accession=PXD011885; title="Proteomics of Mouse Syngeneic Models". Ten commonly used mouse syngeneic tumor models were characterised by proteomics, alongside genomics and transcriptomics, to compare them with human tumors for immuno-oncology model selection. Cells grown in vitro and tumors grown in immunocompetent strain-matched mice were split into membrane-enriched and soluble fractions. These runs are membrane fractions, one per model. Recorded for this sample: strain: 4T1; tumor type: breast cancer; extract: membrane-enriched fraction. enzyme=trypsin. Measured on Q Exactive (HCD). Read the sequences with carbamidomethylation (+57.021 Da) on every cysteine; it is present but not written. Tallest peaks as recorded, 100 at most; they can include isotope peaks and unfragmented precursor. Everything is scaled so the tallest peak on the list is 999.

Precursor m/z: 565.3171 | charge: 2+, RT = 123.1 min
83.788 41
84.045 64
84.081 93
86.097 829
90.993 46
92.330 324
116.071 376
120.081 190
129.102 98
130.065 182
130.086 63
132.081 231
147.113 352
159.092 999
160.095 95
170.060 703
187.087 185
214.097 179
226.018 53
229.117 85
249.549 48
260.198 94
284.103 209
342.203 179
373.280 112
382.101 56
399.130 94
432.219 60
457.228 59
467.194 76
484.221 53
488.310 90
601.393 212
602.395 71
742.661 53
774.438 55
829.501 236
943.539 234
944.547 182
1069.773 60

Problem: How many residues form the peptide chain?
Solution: Residues: 9.

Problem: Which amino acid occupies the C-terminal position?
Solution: Lysine [K].

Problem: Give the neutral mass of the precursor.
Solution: Using (m/z − 1.00728) × 2, the mass is 1128.620 Da.

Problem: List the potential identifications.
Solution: WNDILDLLK - high

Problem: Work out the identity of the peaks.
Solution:
y1: 147.113
y2: 260.198
y3: 373.280
y4: 488.310
y5: 601.393
y7: 829.501
y8: 943.539
y1-H2O: 129.102
y1-NH3: 130.086
b2-NH3: 284.103
b3-NH3: 399.130
int(DI): 229.117
int(DIL): 342.203
int(DILD): 457.228
imm K-NH3: 84.081
imm L/I: 86.097
imm W: 159.092
imm W M+1: 160.095
y5 M+1: 602.395
y8 M+1: 944.547

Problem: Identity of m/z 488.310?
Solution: m/z 488.310: y4, the last 4 residues (DLLK), charge 1+.

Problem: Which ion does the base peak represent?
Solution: That's imm W at m/z 159.092, in other words the immonium ion of tryptophan.

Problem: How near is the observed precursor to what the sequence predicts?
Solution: Computed m/z 565.3162, giving +1.5 ppm error.